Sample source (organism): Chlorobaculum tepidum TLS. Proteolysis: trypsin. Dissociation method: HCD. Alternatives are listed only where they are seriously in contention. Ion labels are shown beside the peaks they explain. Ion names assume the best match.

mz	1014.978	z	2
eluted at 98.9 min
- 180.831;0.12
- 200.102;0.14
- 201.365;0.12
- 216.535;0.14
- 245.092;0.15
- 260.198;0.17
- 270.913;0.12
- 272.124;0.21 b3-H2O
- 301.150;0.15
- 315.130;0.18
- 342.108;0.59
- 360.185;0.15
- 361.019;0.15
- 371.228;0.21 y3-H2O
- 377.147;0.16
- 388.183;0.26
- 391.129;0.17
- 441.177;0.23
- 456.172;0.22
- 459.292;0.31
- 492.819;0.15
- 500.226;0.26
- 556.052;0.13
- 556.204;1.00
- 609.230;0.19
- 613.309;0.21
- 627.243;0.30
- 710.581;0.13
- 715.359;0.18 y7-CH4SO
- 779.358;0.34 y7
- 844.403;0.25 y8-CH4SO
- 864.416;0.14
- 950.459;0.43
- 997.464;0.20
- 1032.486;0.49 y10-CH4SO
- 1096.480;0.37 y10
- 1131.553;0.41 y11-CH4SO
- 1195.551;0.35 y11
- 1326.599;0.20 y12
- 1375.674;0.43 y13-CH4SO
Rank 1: TTSSNVLMVSTEGGM(+15.99)EIEK
Probability correct: 60%
Next best: anything else (confidence 40%)
Precursor neutral mass: 2027.941 Da